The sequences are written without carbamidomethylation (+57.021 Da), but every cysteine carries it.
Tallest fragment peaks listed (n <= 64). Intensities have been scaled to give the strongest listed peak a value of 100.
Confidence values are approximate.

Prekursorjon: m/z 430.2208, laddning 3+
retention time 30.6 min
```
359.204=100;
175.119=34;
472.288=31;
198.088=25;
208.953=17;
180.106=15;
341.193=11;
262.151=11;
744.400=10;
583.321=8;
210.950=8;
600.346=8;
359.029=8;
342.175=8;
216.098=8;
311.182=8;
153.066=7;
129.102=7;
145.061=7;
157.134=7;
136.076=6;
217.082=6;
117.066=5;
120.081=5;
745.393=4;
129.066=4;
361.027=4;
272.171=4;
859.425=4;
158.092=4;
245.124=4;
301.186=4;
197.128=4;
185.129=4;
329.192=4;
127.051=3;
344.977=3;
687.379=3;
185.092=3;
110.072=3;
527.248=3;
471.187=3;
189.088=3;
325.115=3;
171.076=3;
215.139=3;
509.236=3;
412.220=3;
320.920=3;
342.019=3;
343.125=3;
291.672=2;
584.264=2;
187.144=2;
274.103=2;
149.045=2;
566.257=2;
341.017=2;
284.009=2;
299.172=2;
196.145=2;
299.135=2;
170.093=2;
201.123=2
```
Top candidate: GSALTDGSQLPSR
How sure: almost certain
Molecular formula: C52H89N17O21
Share of listed intensity explained: 71%
Backbone bonds with an ion: 10 of 12
Protein match: NEDD4-like E3 ubiquitin-protein ligase WWP2 (WWP2, O00308)
Position in protein: 154-166
Taxon: Homo sapiens
Precursor neutral mass: 1287.641 Da
Ion assignments:
ion	m/z
y1	175.119
y2	262.151
y3	359.204
y3++	180.106
y4	472.288
y5	600.346
y6	687.379
y7	744.400
y8	859.425
b2	145.061
b3	216.098
y1-NH3	158.092
y2-NH3	245.124
y3-H2O	341.193
y3-NH3	342.175
y5-NH3	583.321
y5-H2O++	291.672
b2-H2O	127.051
b3-H2O	198.088
b5-H2O	412.220
b6-H2O	527.248
b7-H2O	584.264
a2	117.066
internal-AL-CO	157.134
internal-PS	185.092
internal-AL	185.129
internal-LT-CO	187.144
internal-TD-CO	189.088
internal-LT-H2O	197.128
internal-LT	215.139
internal-TD	217.082
internal-TDG	274.103

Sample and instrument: This one is from Homo sapiens. Method used for fragmentation: HCD.